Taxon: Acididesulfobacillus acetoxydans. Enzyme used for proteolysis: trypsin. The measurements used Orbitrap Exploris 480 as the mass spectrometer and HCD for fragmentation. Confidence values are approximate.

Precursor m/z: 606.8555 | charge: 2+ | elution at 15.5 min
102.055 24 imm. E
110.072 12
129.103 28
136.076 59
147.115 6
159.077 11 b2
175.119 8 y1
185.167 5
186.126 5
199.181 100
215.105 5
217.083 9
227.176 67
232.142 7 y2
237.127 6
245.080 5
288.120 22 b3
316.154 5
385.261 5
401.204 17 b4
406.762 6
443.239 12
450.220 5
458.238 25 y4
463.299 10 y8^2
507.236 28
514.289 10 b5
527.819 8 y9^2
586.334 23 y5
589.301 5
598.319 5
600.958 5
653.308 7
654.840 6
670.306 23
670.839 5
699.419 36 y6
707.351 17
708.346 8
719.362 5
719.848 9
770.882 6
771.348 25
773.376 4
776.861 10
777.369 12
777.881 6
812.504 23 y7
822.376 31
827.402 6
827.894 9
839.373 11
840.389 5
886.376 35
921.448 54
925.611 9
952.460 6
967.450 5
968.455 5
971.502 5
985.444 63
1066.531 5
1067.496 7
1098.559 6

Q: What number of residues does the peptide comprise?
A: The peptide has 11 residues.

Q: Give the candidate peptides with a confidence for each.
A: SAELLLKPEGR
Match confidence: 0.99
Likely also present: IIVDTYGGM[+15.9949]AR, 2+, precursor 606.31. Ions: b2 227.176, y5 507.236, y7 771.348, y8 886.376, y9 985.444